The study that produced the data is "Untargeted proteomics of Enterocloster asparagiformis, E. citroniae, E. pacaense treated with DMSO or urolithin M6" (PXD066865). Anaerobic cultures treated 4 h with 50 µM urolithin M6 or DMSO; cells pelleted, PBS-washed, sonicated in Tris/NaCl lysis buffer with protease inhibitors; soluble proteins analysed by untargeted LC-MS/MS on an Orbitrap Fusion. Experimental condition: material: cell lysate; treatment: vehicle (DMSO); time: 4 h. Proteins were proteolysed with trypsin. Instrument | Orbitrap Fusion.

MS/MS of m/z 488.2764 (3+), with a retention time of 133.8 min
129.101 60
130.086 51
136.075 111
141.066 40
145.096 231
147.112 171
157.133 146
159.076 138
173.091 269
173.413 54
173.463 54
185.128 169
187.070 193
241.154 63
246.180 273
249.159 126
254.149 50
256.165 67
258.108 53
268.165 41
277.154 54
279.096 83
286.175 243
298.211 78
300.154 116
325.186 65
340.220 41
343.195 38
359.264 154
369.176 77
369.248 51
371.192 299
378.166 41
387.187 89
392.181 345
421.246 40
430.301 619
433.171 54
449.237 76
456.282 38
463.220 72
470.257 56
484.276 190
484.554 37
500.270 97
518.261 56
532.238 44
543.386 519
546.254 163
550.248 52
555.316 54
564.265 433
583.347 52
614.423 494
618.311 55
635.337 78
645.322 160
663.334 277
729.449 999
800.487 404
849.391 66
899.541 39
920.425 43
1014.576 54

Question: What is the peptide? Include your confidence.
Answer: TALYDVADAIALVK
Probability correct: 0.99
Other candidates: n/a

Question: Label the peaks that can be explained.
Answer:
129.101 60 y1-H2O
130.086 51 y1-NH3
136.075 111 imm(Y)
141.066 40 none
145.096 231 a2
147.112 171 y1
157.133 146 int. AL-CO
159.076 138 int. AD-CO
173.091 269 b2
173.413 54 none
173.463 54 none
185.128 169 int. AL
187.070 193 int. AD
241.154 63 none
246.180 273 y2
249.159 126 int. LY-CO
254.149 50 none
256.165 67 int. AIA
258.108 53 int. ADA
268.165 41 b3-H2O
277.154 54 int. LY
279.096 83 int. YD
286.175 243 b3
298.211 78 int. IAL
300.154 116 int. DAI
325.186 65 none
340.220 41 none
343.195 38 none
359.264 154 y3
369.176 77 none
369.248 51 int. AIAL
371.192 299 int. ADAI
378.166 41 int. YDV
387.187 89 none
392.181 345 int. LYD
421.246 40 a4
430.301 619 y4
433.171 54 none
449.237 76 b4
456.282 38 none
463.220 72 int. ALYD
470.257 56 none
484.276 190 none
484.554 37 none
500.270 97 none
518.261 56 none
532.238 44 none
543.386 519 y5
546.254 163 b5-H2O
550.248 52 none
555.316 54 none
564.265 433 b5
583.347 52 none
614.423 494 y6
618.311 55 none
635.337 78 a6
645.322 160 b6-H2O
663.334 277 b6
729.449 999 y7
800.487 404 y8
849.391 66 b8
899.541 39 y9
920.425 43 b9
1014.576 54 y10